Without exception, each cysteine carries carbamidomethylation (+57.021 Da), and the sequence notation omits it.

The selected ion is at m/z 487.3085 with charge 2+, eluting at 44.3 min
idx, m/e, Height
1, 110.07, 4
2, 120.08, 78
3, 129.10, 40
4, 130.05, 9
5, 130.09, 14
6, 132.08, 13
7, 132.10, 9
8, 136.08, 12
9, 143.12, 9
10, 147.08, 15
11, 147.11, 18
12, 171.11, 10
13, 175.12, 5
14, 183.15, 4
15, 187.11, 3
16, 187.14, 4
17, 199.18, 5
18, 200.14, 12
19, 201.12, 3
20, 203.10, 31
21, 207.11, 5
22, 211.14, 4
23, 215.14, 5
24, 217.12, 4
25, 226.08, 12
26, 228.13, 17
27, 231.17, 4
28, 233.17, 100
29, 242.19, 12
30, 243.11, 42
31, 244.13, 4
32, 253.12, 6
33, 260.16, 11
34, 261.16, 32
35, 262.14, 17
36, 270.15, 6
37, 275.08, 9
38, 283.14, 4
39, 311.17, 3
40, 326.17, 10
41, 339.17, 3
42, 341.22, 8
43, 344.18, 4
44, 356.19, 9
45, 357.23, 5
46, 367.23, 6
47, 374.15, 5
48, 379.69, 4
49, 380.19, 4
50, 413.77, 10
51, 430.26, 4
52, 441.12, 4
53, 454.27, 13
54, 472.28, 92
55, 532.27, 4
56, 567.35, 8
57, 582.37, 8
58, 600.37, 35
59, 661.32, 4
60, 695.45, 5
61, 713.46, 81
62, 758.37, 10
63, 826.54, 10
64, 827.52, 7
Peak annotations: 120.08 immonium F, 129.10 y1-H2O, 130.09 y1-NH3, 147.11 y1, 183.15 int. PI-CO, 211.14 int. PI, 233.17 a2, 242.19 int. IK, 244.13 y2-H2O, 261.16 b2, 262.14 y2, 326.17 int. PID, 357.23 y6^2+, 413.77 y7^2+, 454.27 y4-H2O, 472.28 y4, 582.37 b5-NH3, 600.37 y5, 695.45 b6-NH3, 713.46 y6, 826.54 y7
Leading candidate: FIIKPIDK
Chance of being right: 0.99
Mods: none; Molecular formula: C48H80N10O11; Calculated mass: 972.6008 Da; Error: +1.7 ppm; Matched intensity: 62%; Source protein: Ezrin a (ezra, Q503E6); Residues: 255-262

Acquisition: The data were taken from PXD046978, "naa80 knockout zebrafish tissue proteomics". This sample is of Danio rerio origin. The sample: material: gut; genotype: wild type. The protein sample was treated with trypsin for digestion. These are HCD spectra acquired on Orbitrap Exploris 480.